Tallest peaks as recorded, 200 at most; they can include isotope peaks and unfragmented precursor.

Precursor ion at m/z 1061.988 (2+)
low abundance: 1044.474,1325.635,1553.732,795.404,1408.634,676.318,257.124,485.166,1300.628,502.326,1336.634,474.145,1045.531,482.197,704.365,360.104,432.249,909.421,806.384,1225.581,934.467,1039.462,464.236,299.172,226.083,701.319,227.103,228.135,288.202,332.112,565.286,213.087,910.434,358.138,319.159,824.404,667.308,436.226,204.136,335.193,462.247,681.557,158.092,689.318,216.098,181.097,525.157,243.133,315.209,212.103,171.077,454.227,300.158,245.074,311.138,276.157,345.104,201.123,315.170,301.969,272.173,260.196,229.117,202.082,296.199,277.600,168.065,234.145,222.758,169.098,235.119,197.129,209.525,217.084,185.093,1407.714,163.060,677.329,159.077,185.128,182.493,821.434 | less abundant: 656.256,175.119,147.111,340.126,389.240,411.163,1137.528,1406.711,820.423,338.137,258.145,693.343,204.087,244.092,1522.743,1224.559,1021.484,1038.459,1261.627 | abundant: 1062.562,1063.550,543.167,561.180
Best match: ENNAAALNTSVETDQTESTK
Certainty: very high
Modifications: none; Molecular formula: C84H139N25O39; Theoretical neutral mass: 2121.9662 Da; Explained intensity: 20%; Bonds covered: 11 of 19; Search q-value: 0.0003; Measured neutral mass: 2121.961 Da; Stretches of unproven order: E1-N2, A4-T9, T13-D14, S18-T19
Assignments: 147.111 = y_1; 216.098 = a_2; 226.083 = b_2-H2O; 244.092 = b_2; 257.124 = internal-NAA; 299.172 = internal-ALN; 335.193 = y_3; 340.126 = b_3-H2O; 358.138 = b_3; 411.163 = b_4-H2O; 464.236 = y_4; 482.197 = b_5-H2O; 565.286 = y_5; 667.308 = b_7-NH3; 676.318 = y_6-NH3; 693.343 = y_6; 909.421 = y_8; 1038.459 = y_9; 1039.462 = y_9+i; 1137.528 = y_10; 1224.559 = y_11

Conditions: Organism(s): Schistosoma mansoni. The enzyme used for digestion was trypsin.